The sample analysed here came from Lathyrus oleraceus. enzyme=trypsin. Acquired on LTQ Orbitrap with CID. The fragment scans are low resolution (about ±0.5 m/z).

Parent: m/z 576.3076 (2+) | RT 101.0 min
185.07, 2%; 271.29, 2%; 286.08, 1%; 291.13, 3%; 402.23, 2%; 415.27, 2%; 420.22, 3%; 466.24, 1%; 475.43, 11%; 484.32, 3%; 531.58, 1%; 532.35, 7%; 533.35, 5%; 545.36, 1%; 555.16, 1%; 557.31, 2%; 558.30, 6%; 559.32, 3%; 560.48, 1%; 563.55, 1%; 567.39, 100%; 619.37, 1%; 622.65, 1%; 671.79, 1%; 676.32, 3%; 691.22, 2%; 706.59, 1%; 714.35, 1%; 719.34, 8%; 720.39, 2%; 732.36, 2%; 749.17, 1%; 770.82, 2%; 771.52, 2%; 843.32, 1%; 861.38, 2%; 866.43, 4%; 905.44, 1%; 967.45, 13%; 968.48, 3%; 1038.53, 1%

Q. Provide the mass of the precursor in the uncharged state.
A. The expression (m/z − 1.00728) × 2 evaluates to 1150.601 Da.

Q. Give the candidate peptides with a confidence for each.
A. {"IATFWIESGK": "confident"}

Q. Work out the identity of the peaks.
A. y3 = 291.13 | y4 = 420.22 | y6 = 719.34 | y7 = 866.43 | y8 = 967.45 | y8++ = 484.32 | b6 = 732.36 | b7 = 861.38 | y8-H2O++ = 475.43 | precursor-H2O++ = 567.39 | y6 isotope = 720.39 | y8 isotope = 968.48

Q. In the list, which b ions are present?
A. b6 and b7.

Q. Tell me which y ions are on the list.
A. y3, y4, y6, y7 and y8.

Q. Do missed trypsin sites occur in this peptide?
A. None were missed.

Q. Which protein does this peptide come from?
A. monodehydroascorbate reductase (NADH) (KIW84_070820, A0A9D4ZSE2, Pisum sativum), residues 429 to 438.